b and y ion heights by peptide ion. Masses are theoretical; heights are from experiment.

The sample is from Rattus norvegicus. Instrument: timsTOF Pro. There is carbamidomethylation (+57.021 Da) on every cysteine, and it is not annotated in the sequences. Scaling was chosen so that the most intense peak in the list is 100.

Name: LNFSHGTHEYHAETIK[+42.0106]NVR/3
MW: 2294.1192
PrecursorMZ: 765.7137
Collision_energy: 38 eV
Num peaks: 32
228.134 43 b2
375.203 13 b3
388.230 29 y3
462.235 42 b4
512.236 38 b9++
555.307 50 y9++
558.336 27 y4
593.767 41 b10++
599.294 71 b5
636.838 46 y10++
656.315 29 b6
662.297 45 b11++
671.420 23 y5
697.815 79 b12++
701.360 22 y11++
757.363 28 b7
762.337 78 b13++
769.889 19 y12++
772.468 36 y6
820.413 33 y13++
848.924 100 y14++
869.403 40 b15++
901.510 41 y7
917.453 34 y15++
954.455 36 b16++
960.969 68 y16++
972.547 25 y8
1023.464 39 b9
1034.503 62 y17++
1109.606 12 y9
1186.528 22 b10
1272.670 25 y10

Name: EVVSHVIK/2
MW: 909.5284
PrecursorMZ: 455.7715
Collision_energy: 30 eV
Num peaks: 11
229.118 8 b2
260.197 11 y2
328.187 3 b3
359.265 17 y3
496.324 19 y4
552.278 11 b5
583.356 78 y5
651.346 19 b6
682.425 100 y6
764.430 3 b7
781.493 9 y7

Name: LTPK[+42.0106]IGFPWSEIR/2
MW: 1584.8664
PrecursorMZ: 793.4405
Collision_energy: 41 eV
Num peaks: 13
288.203 70 y2
482.297 36 b4
504.278 55 y4
595.381 42 b5
652.403 48 b6
690.357 8 y5
787.410 50 y6
799.471 50 b7
934.478 11 y7
991.500 100 y8
1104.584 51 y9
1274.689 29 y10
1371.742 39 y11

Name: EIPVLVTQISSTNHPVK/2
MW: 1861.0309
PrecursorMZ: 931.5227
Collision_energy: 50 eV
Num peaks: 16
340.187 27 b3
439.255 100 b4
480.293 32 y4
552.339 22 b5
651.408 38 b6
695.383 57 y6
752.455 14 b7
782.416 31 y7
869.448 25 y8
880.514 8 b8
982.532 25 y9
1110.590 27 y10
1211.638 43 y11
1310.706 40 y12
1423.790 44 y13
1522.859 28 y14

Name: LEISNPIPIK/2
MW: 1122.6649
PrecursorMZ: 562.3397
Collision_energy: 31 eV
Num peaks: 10
243.134 76 b2
357.250 31 y3
443.250 54 b4
567.386 51 y5
654.346 31 b6
681.429 32 y6
767.430 38 b7
768.461 62 y7
881.545 100 y8
1010.588 22 y9

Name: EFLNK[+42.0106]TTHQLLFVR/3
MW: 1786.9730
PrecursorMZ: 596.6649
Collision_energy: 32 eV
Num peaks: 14
456.774 100 y7++
507.298 89 y8++
534.340 23 y4
557.822 40 y9++
642.875 79 y10++
647.424 71 y5
674.351 36 b5
699.896 71 y11++
756.438 58 y12++
775.482 45 y6
829.972 21 y13++
912.541 41 y7
1013.589 29 y8
1114.637 33 y9

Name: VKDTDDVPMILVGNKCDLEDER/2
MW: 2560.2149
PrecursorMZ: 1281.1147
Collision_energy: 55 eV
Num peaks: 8
304.162 100 y2
343.198 49 b3
559.272 34 b5
661.315 37 y5
674.299 93 b6
773.368 84 b7
1114.545 88 b10
1235.532 99 y10

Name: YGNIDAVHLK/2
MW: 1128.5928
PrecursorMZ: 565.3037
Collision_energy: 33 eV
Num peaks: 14
221.092 38 b2
260.197 60 y2
335.135 32 b3
397.256 59 y3
448.219 29 b4
563.246 6 b5
567.361 69 y5
682.388 100 y6
733.352 7 b7
795.472 86 y7
870.410 40 b8
909.515 31 y8
966.537 20 y9
983.495 37 b9

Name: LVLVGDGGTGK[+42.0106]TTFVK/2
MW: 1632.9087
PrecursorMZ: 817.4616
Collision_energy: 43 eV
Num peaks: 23
213.160 52 b2
246.181 5 y2
326.244 70 b3
393.250 41 y3
425.312 100 b4
482.334 56 b5
494.297 43 y4
595.345 45 y5
597.361 45 b6
654.382 6 b7
711.404 30 b8
765.451 24 y6
812.451 18 b9
822.472 28 y7
869.473 28 b10
923.520 32 y8
980.541 14 y9
1037.563 63 y10
1039.578 19 b11
1152.589 56 y11
1209.611 52 y12
1308.679 69 y13
1421.763 24 y14

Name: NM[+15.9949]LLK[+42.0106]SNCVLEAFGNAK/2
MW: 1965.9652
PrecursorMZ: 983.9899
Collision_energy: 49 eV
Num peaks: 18
262.086 71 b2
332.193 49 y3
375.170 41 b3
389.214 49 y4
488.254 77 b4
536.283 82 y5
607.320 100 y6
658.359 57 b5
736.362 55 y7
745.391 11 b6
849.446 91 y8
859.434 62 b7
948.515 54 y9
1019.465 46 b8
1108.546 55 y10
1222.589 29 y11
1309.620 70 y12
1479.726 43 y13